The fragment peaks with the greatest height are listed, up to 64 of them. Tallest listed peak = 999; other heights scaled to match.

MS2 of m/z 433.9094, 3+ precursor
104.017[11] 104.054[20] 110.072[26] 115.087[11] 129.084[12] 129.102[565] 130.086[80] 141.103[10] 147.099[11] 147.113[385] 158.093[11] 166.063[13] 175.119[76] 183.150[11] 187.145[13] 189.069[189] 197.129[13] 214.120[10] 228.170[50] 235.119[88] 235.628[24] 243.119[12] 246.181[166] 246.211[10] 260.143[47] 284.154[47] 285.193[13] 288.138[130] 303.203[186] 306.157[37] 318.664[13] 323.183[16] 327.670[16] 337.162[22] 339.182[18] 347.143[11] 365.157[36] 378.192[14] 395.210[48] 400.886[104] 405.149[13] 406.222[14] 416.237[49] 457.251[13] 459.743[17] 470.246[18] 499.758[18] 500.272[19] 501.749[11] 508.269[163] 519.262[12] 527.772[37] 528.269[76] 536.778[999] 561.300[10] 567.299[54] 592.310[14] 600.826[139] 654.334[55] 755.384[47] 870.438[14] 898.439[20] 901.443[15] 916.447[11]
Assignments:
- y1 +R, 175.119
- y5, 561.300
- y9++, 459.743
- y10++ +P, 508.269
- y10+++, 339.182
- y11++ +G, 536.778
- y12++ +K, 600.826
- y12+++, 400.886
- b2 +VK, 228.170
- b3 +G, 285.193
- y1-NH3, 158.093
- y2-NH3++, 129.084
- y9-NH3, 901.443
- y10-NH3++, 499.758
- y11-H2O++, 527.772
- y11-NH3++, 528.269
- y12-NH3++, 592.310
Leading candidate: VKGPGSGRESAVR
Assignment confidence: secure, 99%
Mods: none
Precursor mass error: +0.7 ppm
Intensity explained: 40%
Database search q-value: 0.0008
From protein: Small ribosomal subunit protein uS11 (rpsK, B2UNG4)

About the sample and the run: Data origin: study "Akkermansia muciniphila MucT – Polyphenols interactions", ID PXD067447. The specimen is from Akkermansia muciniphila ATCC BAA-835. Sample conditions: strain: MucT (ATCC BAA-835); material: cells; medium: basal medium; treatment: vehicle control; time: 12 h. The protease here was trypsin. Instrument: Orbitrap Exploris 480; fragmentation: HCD.